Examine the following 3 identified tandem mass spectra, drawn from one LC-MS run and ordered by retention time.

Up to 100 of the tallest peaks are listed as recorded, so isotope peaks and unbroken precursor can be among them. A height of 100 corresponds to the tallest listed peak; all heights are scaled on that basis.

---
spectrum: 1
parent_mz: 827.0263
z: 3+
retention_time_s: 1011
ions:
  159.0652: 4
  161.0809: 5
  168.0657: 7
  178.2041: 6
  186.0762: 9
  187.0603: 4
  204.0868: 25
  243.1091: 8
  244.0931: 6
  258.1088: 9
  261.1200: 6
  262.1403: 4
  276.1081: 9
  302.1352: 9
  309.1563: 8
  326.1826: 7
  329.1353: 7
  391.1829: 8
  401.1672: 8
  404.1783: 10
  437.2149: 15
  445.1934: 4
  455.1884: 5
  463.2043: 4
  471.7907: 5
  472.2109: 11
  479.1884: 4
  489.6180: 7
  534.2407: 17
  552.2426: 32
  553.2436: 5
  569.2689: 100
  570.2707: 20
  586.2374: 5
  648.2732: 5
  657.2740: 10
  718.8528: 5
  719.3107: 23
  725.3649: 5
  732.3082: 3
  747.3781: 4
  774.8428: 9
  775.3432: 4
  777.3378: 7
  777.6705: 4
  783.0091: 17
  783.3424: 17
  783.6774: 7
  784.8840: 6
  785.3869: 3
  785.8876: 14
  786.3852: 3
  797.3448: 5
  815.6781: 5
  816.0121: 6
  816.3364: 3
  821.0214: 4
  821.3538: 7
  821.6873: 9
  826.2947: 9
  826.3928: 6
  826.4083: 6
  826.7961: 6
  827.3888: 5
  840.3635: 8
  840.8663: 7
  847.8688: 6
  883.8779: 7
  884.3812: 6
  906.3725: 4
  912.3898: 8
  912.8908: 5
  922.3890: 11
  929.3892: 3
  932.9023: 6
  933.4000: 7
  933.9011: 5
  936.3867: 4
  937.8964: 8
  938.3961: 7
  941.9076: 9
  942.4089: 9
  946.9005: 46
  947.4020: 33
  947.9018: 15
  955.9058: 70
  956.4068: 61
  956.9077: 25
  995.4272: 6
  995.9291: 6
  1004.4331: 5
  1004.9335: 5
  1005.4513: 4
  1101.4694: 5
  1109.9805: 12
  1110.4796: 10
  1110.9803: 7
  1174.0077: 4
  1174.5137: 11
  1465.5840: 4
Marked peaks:
243.11,y2-H2O
244.09,y2-NH3
261.12,y2
309.16,int. PPN
401.17,int. DDAV
437.21,int. PPNQ
455.19,y4-NH3
472.21,y4
552.24,y5-NH3
553.24,y5-NH3 13C
569.27,y5
570.27,y5 13C
774.84,b15²⁺
775.34,b15²⁺ 13C
821.02,precursor-H2O³⁺
821.35,precursor-NH3³⁺
821.69,precursor-NH3³⁺ 13C
840.36,b16²⁺
840.87,b16²⁺ 13C
883.88,b17²⁺
884.38,b17²⁺ 13C
912.39,b18²⁺
912.89,b18²⁺ 13C
946.90,b19-H2O²⁺
947.40,b19-H2O²⁺ 13C
947.90,b19-H2O²⁺ 13C2
955.91,b19²⁺
956.41,b19²⁺ 13C
956.91,b19²⁺ 13C2
995.43,b20-H2O²⁺
995.93,b20-H2O²⁺ 13C
1004.43,b20²⁺
1004.93,b20²⁺ 13C
1109.98,b22²⁺
1110.48,b22²⁺ 13C
1110.98,b22²⁺ 13C2
1174.01,b23²⁺
Peptide call: DTTKEDDAVSRGSGEMSGSPPNQN (confidence 0.90)
Modifications: none
Mass error: +0.2 ppm
Residues the ladder does not order: D1-E15, P21-N22

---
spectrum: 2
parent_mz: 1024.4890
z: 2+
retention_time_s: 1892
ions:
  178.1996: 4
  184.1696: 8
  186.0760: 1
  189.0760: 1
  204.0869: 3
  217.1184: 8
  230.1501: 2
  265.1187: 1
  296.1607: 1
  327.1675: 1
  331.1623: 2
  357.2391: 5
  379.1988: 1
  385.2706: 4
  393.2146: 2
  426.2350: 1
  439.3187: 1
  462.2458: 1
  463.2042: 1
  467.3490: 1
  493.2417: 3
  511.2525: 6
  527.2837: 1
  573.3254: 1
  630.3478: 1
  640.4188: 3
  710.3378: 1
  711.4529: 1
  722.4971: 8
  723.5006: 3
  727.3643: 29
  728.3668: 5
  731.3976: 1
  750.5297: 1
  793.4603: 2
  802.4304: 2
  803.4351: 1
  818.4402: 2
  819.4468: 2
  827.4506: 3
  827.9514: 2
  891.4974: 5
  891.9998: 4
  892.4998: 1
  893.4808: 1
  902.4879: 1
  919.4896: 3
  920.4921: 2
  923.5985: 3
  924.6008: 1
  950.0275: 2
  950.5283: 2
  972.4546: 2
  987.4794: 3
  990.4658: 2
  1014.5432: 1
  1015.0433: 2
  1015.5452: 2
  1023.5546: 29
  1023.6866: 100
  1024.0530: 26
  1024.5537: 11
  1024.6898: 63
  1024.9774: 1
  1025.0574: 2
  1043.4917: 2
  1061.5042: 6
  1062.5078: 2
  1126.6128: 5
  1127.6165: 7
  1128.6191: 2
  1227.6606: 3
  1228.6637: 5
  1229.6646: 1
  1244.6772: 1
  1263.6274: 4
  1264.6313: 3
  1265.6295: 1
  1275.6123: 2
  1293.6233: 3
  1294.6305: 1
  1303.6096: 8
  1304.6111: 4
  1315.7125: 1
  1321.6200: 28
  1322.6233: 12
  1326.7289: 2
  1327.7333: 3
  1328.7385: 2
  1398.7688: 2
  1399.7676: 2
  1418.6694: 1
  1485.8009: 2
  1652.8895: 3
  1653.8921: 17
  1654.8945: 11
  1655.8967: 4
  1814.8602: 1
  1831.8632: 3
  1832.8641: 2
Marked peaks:
217.12,y2
296.16,int. PPT
331.16,y3
426.24,int. INPT
462.25,b4
511.25,int. PPTTN
710.34,y7-NH3
727.36,y7
728.37,y7 13C
972.45,b10-H2O
987.48,y9
990.47,b10
1043.49,b11-H2O
1061.50,b11
1062.51,b11 13C
1293.62,a13
1294.63,a13 13C
1303.61,b13-H2O
1304.61,b13-H2O 13C
1321.62,b13
1322.62,b13 13C
1418.67,b14
1831.86,b18
1832.86,b18 13C
Peptide call: HPINPTTGGDAPYPPTTNPT (confidence 0.90)
Modifications: none
Mass error: -0.6 ppm
Residues the ladder does not order: H1-N4, P5-D10, P12-Y13, P15-T17, P19-T20

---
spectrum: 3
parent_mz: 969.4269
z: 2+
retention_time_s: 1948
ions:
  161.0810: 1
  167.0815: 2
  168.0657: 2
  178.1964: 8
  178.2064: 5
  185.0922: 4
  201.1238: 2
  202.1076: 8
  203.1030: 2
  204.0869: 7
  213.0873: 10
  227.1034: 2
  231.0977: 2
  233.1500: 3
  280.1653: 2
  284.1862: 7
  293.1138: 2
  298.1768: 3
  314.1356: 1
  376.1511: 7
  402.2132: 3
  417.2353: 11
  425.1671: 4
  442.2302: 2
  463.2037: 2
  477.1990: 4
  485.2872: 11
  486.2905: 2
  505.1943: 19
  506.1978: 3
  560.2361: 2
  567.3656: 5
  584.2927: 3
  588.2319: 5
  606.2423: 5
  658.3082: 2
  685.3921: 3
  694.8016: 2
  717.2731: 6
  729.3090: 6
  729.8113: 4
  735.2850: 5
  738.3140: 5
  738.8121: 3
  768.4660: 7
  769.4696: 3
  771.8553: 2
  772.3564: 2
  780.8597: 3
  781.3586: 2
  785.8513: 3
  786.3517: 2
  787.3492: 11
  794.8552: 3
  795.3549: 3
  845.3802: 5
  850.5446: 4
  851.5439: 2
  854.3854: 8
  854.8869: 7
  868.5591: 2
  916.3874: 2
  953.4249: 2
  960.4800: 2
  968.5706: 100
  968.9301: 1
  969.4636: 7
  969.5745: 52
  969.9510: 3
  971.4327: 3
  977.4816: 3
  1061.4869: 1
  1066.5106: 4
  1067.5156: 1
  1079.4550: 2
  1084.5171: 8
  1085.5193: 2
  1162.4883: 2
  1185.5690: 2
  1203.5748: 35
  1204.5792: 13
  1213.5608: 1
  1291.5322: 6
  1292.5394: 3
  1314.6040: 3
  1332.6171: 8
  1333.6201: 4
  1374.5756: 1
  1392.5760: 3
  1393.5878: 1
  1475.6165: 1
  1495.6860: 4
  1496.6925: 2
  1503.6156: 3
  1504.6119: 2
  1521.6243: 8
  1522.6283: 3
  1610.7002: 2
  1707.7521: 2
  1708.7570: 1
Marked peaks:
203.10,a2
213.09,b2-H2O
231.10,b2
233.15,y2
280.17,int. PSI-H2O
298.18,int. PSI
314.14,int. TPD
376.15,int. PDY
417.24,y4
425.17,b4-H2O
442.23,int. PESK
477.20,int. TPDY
505.19,int. PDYE
506.20,int. PDYE 13C
588.23,b5-H2O
606.24,b5
658.31,int. PESKTD
717.27,b6-H2O
735.29,b6
845.38,y15-H2O²⁺
854.39,y15²⁺
854.89,y15²⁺ 13C
977.48,y9
1185.57,y11-H2O
1203.57,y11
1204.58,y11 13C
1314.60,y12-H2O
1332.62,y12
1333.62,y12 13C
1374.58,b12-H2O
1392.58,b12
1393.59,b12 13C
1495.69,y13
1496.69,y13 13C
1503.62,b13-H2O
1504.61,b13-H2O 13C
1521.62,b13
1522.63,b13 13C
1610.70,y14
1707.75,y15
1708.76,y15 13C
Peptide call: ETPDYEPESKTDEPSIT (confidence 0.98)
Modifications: none
Mass error: -1.7 ppm
Residues the ladder does not order: E1-T2, P7-E8, S9-D12, P14-S15, I16-T17

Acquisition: In terms of species, the sample is from Physcomitrium patens. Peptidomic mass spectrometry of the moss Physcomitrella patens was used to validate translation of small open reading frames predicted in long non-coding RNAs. Sample conditions: material: gametophore; extract: endogenous peptides. There was no protease digestion in this experiment. Instrument used: Q Exactive HF. Fragmentation used: HCD.